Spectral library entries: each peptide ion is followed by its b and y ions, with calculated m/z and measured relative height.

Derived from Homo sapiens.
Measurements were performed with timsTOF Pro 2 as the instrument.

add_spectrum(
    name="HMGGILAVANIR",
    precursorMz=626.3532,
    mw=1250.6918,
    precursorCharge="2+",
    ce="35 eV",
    mass_to_charge=[983.600, 926.578, 680.355, 1114.640, 779.423, 850.460, 609.318, 383.150, 473.283, 643.389, 402.246, 496.234, 756.473, 964.503, 269.107, 869.557],
    rel_int=[100, 55, 50, 50, 41, 38, 37, 34, 34, 34, 27, 27, 23, 22, 22, 12],
    ion=["y10", "y9", "b7", "y11", "b8", "b9", "b6", "b4", "y4", "y6", "y3", "b5", "y7", "b10", "b2", "y8"]
)

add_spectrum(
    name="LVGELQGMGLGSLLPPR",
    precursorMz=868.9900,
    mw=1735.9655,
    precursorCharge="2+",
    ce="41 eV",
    mass_to_charge=[512.308, 399.224, 369.224, 739.446, 272.172, 998.534, 640.366, 828.428, 595.393, 1097.614, 1055.555, 1040.592, 1255.672, 1225.672, 697.388, 909.552, 1524.820],
    rel_int=[100, 86, 80, 76, 73, 73, 63, 60, 57, 56, 52, 51, 48, 33, 31, 25, 17],
    ion=["b5", "b4", "y3", "y7", "y2", "b10", "b6", "b8", "y5", "y11", "b11", "y10", "b13", "y12", "b7", "y9", "y15"]
)

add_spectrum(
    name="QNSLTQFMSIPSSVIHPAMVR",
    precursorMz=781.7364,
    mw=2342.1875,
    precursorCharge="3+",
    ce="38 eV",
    mass_to_charge=[597.327, 330.141, 900.468, 762.905, 573.318, 653.869, 1051.050, 823.461, 922.529, 476.265, 405.228, 1193.646, 710.377, 836.439, 672.331, 1037.472, 697.385, 950.992, 544.273, 819.400, 1393.762],
    rel_int=[100, 38, 34, 31, 22, 21, 20, 20, 20, 19, 19, 17, 16, 16, 16, 15, 14, 13, 11, 10, 4],
    ion=["y11 2+", "b3", "y16 2+", "y14 2+", "y5", "y12 2+", "y19 2+", "y7", "y8", "y4", "y3", "y11", "y6", "y15 2+", "b6", "b9", "y13 2+", "y17 2+", "b5", "b7", "y13"]
)